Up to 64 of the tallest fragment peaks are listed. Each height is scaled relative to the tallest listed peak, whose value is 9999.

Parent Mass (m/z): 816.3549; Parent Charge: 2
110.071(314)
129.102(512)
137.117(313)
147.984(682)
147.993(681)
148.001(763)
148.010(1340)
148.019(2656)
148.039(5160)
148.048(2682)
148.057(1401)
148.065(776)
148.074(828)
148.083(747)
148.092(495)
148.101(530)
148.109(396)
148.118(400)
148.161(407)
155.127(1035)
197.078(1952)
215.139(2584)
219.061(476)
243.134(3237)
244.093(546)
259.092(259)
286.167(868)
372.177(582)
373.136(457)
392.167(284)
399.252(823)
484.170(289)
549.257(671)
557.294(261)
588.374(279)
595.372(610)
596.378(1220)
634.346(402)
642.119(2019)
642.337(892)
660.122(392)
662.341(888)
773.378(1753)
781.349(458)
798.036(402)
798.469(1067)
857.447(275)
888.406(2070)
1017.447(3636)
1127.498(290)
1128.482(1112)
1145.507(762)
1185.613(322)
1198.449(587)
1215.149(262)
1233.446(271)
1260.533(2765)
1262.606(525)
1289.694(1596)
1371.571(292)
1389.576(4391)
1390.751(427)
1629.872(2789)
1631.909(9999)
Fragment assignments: 1389.576 = y11, 1017.447 = y8, 243.134 = b2, 1260.533 = y10, 215.139 = a2, 888.406 = y7, 773.378 = y6, 1128.482 = y9-17, 155.127 = y1, 642.337 = y5, 286.167 = y2, 399.252 = y3, 1145.507 = y9, 372.177 = b3, 373.136 = int EDQ, 137.117 = y1-18, 1371.571 = y11-18, 1127.498 = y9-18
Rank 1: LEEDQEDMNELMK(+8)
P(correct): 0.99
Could also be: none
Modified residues: a heavy SILAC label on K13; Molecular formula: C59[13C]6H106N14[15N]2O28S2; Monoisotopic mass: 1630.6946 Da; Precursor error: +0.4 ppm; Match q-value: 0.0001; Protein: Unconventional myosin-XVIIIa (MYO18A, Q92614); Protein positions: 1748-1760; Taxon: Homo sapiens; Order taken from the database: L1-E2, N9-E10

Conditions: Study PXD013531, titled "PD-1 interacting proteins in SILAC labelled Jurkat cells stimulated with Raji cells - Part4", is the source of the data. The analysed material came from Homo sapiens. Sample conditions: strain: Jurkat T cells with heavy-labelled Raji B cells; material: PD-1-OST affinity-purified complexes from cell lysate; extract: Strep-Tactin affinity purification. For digestion, trypsin was used. The mass spectrometer used for acquisition was Orbitrap Fusion Lumos. Fragment peaks have been charge-reduced to 1+ wherever their charge could be determined.